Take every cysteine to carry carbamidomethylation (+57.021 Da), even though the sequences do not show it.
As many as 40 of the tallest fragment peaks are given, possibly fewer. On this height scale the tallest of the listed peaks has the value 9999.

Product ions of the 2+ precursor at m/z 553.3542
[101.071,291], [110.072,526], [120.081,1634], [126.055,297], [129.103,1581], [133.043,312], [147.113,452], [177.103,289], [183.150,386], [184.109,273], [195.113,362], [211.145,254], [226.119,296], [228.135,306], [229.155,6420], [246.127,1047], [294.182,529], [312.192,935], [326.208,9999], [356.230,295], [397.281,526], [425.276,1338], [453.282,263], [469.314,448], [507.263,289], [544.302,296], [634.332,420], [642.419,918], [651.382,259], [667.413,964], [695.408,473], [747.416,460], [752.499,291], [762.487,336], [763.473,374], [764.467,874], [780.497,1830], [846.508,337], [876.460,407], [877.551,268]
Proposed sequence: LNKPTLLPPI [99%]
Calculated monoisotopic mass: 1104.6907 Da | Precursor mass error: +2.9 ppm | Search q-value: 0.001 | Specificity: one end was not made by the enzyme
Peak labels: 326.208 [y3], 229.155 [y2], 780.497 [b7], 425.276 [internal PTLL], 667.413 [b6], 312.192 [internal PTL], 294.182 [internal PTL-H2O], 763.473 [b7-NH3], 195.113 [internal PP], 762.487 [b7-H2O], 228.135 [b2], 356.230 [b3], 752.499 [a7], 877.551 [b8], 453.282 [b4], 211.145 [y2-H2O]

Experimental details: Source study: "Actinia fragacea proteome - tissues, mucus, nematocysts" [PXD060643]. Species: Actinia fragacea. Sample conditions: extract: SDT buffer protein extract, trypsin digest. Cleavage enzyme: trypsin. How were the spectra acquired? On Q Exactive HF, using HCD.